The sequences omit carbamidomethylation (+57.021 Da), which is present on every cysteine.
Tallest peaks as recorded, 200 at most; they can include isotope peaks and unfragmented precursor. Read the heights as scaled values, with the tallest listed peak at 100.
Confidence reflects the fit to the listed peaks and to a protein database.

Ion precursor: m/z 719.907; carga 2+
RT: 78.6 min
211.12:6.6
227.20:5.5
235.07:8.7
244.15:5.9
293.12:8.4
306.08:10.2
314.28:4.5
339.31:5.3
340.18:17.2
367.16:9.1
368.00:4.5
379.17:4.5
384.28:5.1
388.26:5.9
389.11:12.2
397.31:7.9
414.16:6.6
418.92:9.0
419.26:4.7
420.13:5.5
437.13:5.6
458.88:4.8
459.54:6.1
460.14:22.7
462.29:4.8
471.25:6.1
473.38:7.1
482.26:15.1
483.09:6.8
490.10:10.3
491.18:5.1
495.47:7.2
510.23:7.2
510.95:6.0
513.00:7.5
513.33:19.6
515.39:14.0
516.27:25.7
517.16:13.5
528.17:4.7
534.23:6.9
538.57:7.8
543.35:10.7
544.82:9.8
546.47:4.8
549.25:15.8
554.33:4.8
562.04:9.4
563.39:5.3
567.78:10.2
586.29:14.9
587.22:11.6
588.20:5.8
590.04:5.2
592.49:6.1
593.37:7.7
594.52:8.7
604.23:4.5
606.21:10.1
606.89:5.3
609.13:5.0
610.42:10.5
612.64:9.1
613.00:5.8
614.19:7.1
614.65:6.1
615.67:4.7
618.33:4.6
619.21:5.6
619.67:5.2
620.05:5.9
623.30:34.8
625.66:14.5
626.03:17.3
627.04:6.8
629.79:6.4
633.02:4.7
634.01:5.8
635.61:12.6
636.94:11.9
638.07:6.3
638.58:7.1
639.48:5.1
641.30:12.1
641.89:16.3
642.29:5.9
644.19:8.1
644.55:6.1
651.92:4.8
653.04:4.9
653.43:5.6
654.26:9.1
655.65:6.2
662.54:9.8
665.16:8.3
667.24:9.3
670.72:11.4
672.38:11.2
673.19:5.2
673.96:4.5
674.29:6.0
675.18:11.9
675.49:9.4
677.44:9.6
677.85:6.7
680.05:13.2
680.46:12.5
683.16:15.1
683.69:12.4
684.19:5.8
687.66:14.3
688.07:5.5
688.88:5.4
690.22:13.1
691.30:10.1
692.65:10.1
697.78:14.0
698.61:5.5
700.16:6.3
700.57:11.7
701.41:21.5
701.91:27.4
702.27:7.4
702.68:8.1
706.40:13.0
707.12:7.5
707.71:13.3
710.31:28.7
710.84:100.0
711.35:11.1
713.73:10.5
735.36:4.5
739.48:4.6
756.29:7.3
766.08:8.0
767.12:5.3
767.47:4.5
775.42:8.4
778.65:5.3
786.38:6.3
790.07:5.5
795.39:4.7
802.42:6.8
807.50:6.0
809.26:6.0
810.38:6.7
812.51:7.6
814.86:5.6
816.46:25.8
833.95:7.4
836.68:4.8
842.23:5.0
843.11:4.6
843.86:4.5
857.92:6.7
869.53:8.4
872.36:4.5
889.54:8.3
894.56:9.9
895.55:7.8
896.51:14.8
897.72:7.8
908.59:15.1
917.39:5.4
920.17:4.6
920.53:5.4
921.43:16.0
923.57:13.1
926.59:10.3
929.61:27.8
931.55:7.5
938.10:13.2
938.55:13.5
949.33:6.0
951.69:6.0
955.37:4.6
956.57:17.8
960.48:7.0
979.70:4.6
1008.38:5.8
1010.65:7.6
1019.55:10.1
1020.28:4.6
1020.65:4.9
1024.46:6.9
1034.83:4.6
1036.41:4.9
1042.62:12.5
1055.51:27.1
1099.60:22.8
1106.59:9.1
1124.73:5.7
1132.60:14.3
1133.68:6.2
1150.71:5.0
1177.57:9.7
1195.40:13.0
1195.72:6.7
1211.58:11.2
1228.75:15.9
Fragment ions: {"211.12": "b_2", "244.15": "y_2", "340.18": "b_3", "379.17": "b_4-H2O", "397.31": "b_4", "482.26": "a_5", "510.23": "b_5", "513.33": "y_5", "623.30": "b_6", "706.40": "b_7-H2O", "710.84": "prec-H2O++", "807.50": "b_8-H2O", "816.46": "y_8", "926.59": "b_9", "929.61": "y_9", "1042.62": "y_10", "1099.60": "y_11", "1195.72": "b_12", "1228.75": "y_12"}
Suggested sequence: PIEGLLTTTPATPK
Estimated probability: 0.99
PTMs: none
Explained intensity: 19%
Bond coverage: 7 of 13
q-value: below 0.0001
Source protein: Protein kinase domain-containing protein (AB1Y20_010049, A0AB34K6U1)
Position in protein: 2-15
Observed mass: 1437.799 Da
Order not shown by the fragments: P1-I2, P10-T12, P13-K14

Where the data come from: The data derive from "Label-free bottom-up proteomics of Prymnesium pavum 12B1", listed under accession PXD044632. Origin (species): Prymnesium parvum. Recorded for this sample: strain: 12B1; material: lyophilized cell pellet; extract: tryptic peptides (urea/SDS lysate). Enzymatic digestion was performed using trypsin. Spectra were recorded on Orbitrap Fusion using CID fragmentation. Fragment masses are of low resolution, good to about 0.5 m/z.